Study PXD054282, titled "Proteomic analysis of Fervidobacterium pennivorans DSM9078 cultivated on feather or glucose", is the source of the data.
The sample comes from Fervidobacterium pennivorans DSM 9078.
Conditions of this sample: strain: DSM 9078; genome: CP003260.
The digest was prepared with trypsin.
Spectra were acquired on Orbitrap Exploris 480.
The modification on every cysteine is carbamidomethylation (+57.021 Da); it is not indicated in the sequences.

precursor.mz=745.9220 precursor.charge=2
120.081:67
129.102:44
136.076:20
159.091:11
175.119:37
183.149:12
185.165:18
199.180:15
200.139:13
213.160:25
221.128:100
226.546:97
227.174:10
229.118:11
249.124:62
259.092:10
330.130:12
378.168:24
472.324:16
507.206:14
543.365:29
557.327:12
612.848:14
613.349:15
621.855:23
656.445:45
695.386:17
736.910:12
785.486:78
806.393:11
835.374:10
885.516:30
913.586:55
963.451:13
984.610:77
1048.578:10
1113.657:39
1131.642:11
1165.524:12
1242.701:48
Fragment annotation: 175.119 is y1 +R, 472.324 is y4 +AIL, 543.365 is y5 +A, 656.445 is y6 +L, 785.486 is y7 +E, 913.586 is y8 +K, 984.610 is y9 +A, 1113.657 is y10 +E, 557.327 is y10++, 1242.701 is y11 +E, 621.855 is y11++, 695.386 is y12++ +F, 249.124 is b2 +TF, 378.168 is b3 +E, 507.206 is b4 +E, 835.374 is b7 +AKE, 612.848 is y11-H2O++, 613.349 is y11-NH3++, 221.128 is a2, 736.910 is parent-H2O++, 199.180 is int. IL-CO, 200.139 is int. AK, 227.174 is int. IL, 259.092 is int. EE, 330.130 is int. EEA, 120.081 is imm F
What it could be:
1. TFEEAKELAAILR (highly likely)
Modified residues: none
Elemental formula: C67H111N17O21
Theoretical neutral mass: 1489.8140 Da
Cleavages seen: 10 of 12
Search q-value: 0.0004